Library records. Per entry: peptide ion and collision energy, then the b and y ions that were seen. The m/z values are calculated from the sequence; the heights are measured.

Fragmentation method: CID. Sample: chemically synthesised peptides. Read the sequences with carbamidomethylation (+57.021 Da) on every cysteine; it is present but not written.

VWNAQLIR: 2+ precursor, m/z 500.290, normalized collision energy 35
```
	175.119=10 = y1
	265.176=1 = y4++
	286.155=37 = b2
	288.203=12 = y2
	357.716=1 = y6++
	400.198=9 = b3
	401.287=11 = y3
	450.756=12 = y7++
	471.235=8 = b4
	529.346=14 = y4
	599.294=4 = b5
	600.383=22 = y5
	712.378=8 = b6
	714.426=100 = y6
	825.462=9 = b7
	900.505=3 = y7
```

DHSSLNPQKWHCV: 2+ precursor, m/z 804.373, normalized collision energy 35
```
	253.093=8 = b2
	278.117=5 = y2
	340.125=6 = b3
	376.172=1 = b7++
	415.176=11 = y3
	427.157=4 = b4
	429.208=1 = y6++
	440.201=1 = b8++
	504.249=2 = b9++
	534.756=1 = y8++
	540.241=7 = b5
	591.298=1 = y9++
	597.289=1 = b10++
	601.255=14 = y4
	634.814=2 = y10++
	654.284=35 = b6
	665.818=22 = b11++
	678.330=11 = y11++
	729.350=10 = y5
	745.833=42 = b12++
	746.859=100 = y12++
	751.337=2 = b7
	857.409=1 = y6
	879.396=5 = b8
	954.461=54 = y7
	1007.490=13 = b9
	1068.504=18 = y8
	1181.588=5 = y9
	1193.570=6 = b10
	1268.620=10 = y10
	1330.629=10 = b11
	1355.652=9 = y11
	1492.711=1 = y12
```

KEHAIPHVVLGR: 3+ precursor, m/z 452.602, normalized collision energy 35
```
	173.116=5 = y3++
	175.119=6 = y1
	198.106=1 = b3++
	222.650=6 = y4++
	232.140=5 = y2
	258.145=11 = b2
	272.184=2 = y5++
	290.166=3 = b5++
	340.714=9 = y6++
	345.224=20 = y3
	389.240=81 = y7++
	395.204=7 = b3
	407.222=76 = b7++
	444.293=100 = y4
	456.756=4 = b8++
	466.241=7 = b4
	481.301=11 = y9++
	506.290=8 = b9++
	543.361=65 = y5
	549.830=54 = y10++
	562.832=11 = b10++
	579.325=28 = b5
	591.343=6 = b11++
	614.352=46 = y11++
	676.378=4 = b6
	680.420=8 = y6
	777.473=27 = y7
	813.437=5 = b7
	890.557=1 = y8
	961.594=1 = y9
```

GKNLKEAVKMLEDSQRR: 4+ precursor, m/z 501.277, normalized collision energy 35
```
	175.119=4 = y1
	181.120=1 = b5+++
	186.124=6 = b2
	207.129=1 = b4++
	221.117=1 = y5+++
	224.134=1 = b6+++
	230.143=1 = y3++
	247.813=1 = b7+++
	264.132=1 = y6+++
	271.176=1 = b5++
	273.659=45 = y4++
	300.167=2 = b3
	323.534=1 = b9+++
	331.172=13 = y5++
	331.220=13 = y2
	335.698=1 = b6++
	345.506=1 = y8+++
	367.215=1 = b10+++
	371.216=2 = b7++
	388.205=8 = y9+++
	395.694=4 = y6++
	413.251=5 = b4
	420.751=4 = b8++
	421.228=4 = y10+++
	444.907=22 = y11+++
	447.923=2 = b12+++
	452.236=12 = y7++
	459.279=2 = y3
	486.266=5 = b13+++
	515.276=2 = b14+++
	517.756=44 = y8++
	530.619=19 = y13+++
	541.346=6 = b5
	546.311=3 = y4
	550.318=5 = b10++
	568.314=24 = y14+++
	581.803=30 = y9++
	606.328=100 = y15+++
	609.996=5 = b16+++
	631.338=11 = y10++
	649.026=4 = y16+++
	661.338=1 = y5
	666.856=12 = y11++
	670.388=5 = b6
	671.382=8 = b12++
	728.895=25 = b13++
	731.378=27 = y12++
	741.425=2 = b7
	772.411=1 = b14++
	790.380=1 = y6
	795.425=14 = y13++
	836.440=1 = b15++
	840.494=6 = b8
	851.967=1 = y14++
	903.464=1 = y7
	914.491=1 = b16++
	968.589=1 = b9
```

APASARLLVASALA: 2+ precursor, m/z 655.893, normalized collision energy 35
```
	203.139=2 = y2
	240.134=1 = b3
	274.176=1 = y3
	327.166=1 = b4
	334.198=1 = b7++
	361.208=3 = y4
	398.203=1 = b5
	432.245=7 = y5
	440.274=4 = b9++
	457.295=1 = y9++
	475.793=3 = b10++
	519.309=15 = b11++
	531.314=11 = y6
	536.330=1 = y11++
	554.827=67 = b12++
	571.848=1 = y12++
	611.369=100 = b13++
	620.375=7 = y13++
	644.398=1 = y7
	667.389=2 = b7
	757.482=1 = y8
	780.473=18 = b8
	879.541=29 = b9
	913.583=1 = y9
	950.578=17 = b10
	984.620=1 = y10
	1037.610=8 = b11
	1071.652=1 = y11
	1108.647=17 = b12
	1142.689=1 = y12
	1221.731=1 = b13
```

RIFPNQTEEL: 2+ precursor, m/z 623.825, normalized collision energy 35
```
	261.145=8 = y2
	270.192=5 = b2
	390.187=3 = y3
	417.261=65 = b3
	429.235=2 = b7++
	491.235=12 = y4
	493.756=12 = b8++
	514.314=2 = b4
	558.278=100 = b9++
	628.357=1 = b5
	733.336=1 = y6
	756.415=19 = b6
	830.389=49 = y7
	857.463=11 = b7
	977.457=7 = y8
	986.505=34 = b8
	1115.548=9 = b9
```

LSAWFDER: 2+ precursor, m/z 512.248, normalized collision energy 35
```
	175.119=3 = y1
	201.123=23 = b2
	272.160=5 = b3
	283.632=1 = y4++
	304.162=41 = y2
	376.672=3 = y5++
	412.190=22 = y6++
	419.188=23 = y3
	455.706=5 = y7++
	458.240=24 = b4
	566.257=93 = y4
	605.308=7 = b5
	720.335=23 = b6
	752.336=71 = y5
	823.373=100 = y6
	849.378=2 = b7
	910.405=23 = y7
```

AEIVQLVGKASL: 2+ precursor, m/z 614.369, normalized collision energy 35
```
	201.087=4 = b2
	219.134=16 = y2
	290.171=6 = y3
	314.171=8 = b3
	344.224=2 = y7++
	408.253=1 = y8++
	413.239=8 = b4
	418.266=10 = y4
	469.787=24 = b9++
	475.287=48 = y5
	505.306=36 = b10++
	514.329=2 = y10++
	541.298=8 = b5
	548.822=100 = b11++
	574.356=20 = y6
	578.850=1 = y11++
	654.382=16 = b6
	687.440=11 = y7
	753.451=40 = b7
	810.472=11 = b8
	815.499=11 = y8
	914.567=5 = y9
	938.567=20 = b9
	1009.604=49 = b10
	1027.651=3 = y10
	1096.636=10 = b11
	1156.694=1 = y11
```

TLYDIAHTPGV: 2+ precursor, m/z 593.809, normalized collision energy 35
```
	175.108=1 = y2
	215.139=29 = b2
	272.160=24 = y3
	291.156=1 = y6++
	347.698=1 = y7++
	373.208=9 = y4
	378.202=11 = b3
	405.211=1 = y8++
	458.232=1 = b8++
	486.743=67 = y9++
	493.229=21 = b4
	506.759=4 = b9++
	510.267=18 = y5
	535.269=24 = b10++
	543.285=4 = y10++
	581.304=42 = y6
	606.313=15 = b5
	677.350=12 = b6
	694.388=17 = y7
	809.415=36 = y8
	814.409=9 = b7
	915.457=38 = b8
	972.479=100 = y9
	1012.510=1 = b9
	1069.531=6 = b10
	1085.563=1 = y10
```

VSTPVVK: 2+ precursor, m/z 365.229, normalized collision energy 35
```
	147.113=4 = y1
	187.108=33 = b2
	221.655=1 = y4++
	246.181=1 = y2
	272.179=2 = y5++
	288.155=1 = b3
	345.250=1 = y3
	385.208=1 = b4
	442.302=20 = y4
	484.277=1 = b5
	543.350=100 = y5
	583.345=2 = b6
	630.382=45 = y6
```

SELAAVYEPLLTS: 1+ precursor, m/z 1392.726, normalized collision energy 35
```
	401.203=1 = b4
	433.266=1 = y4
	472.240=2 = b5
	530.318=31 = y5
	571.309=8 = b6
	659.361=12 = y6
	734.372=9 = b7
	822.424=18 = y7
	863.415=68 = b8
	921.493=5 = y8
	960.467=3 = b9
	992.530=4 = y9
	1063.567=2 = y10
	1073.551=27 = b10
	1176.651=3 = y11
	1186.635=100 = b11
	1287.683=88 = b12
	1305.694=1 = y12
```